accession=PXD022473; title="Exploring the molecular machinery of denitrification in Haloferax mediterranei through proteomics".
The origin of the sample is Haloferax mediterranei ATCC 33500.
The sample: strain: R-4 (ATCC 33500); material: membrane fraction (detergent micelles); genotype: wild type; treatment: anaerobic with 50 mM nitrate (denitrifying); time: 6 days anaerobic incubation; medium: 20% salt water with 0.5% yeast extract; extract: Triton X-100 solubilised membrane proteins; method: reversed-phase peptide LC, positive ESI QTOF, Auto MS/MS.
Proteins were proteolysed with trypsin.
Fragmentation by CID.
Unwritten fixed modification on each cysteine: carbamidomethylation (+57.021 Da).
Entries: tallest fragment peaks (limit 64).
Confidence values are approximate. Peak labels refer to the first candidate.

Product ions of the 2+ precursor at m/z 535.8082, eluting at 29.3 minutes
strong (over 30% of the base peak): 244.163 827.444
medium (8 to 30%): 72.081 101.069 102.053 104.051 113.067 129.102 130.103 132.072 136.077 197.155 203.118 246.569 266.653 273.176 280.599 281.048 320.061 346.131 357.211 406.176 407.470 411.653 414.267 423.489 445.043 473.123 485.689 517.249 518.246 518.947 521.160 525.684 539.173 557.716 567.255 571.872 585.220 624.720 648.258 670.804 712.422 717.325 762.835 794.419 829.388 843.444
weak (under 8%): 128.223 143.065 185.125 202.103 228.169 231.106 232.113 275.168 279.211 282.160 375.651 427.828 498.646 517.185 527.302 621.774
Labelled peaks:
244.163  y2+
843.444  y7+
228.169  b2+
357.211  b3+
712.422  b6+
827.444  b7+
129.102  y1-H2O+
527.302  precursor-NH3++
72.081  immonium V
102.053  immonium E
Interpretation: VKELLEDPK (fairly confident)
Modified residues: none | Formula: C48H83N11O16 | Monoisotopic mass: 1069.6019 Da | Share of listed intensity explained: 30% | Cleavages seen: 4 of 8 | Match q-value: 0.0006 | Taxon: Haloferax mediterranei | Measured neutral mass: 1069.602 Da | Residues whose order the peaks leave open: V1-K2, L4-E6, P8-K9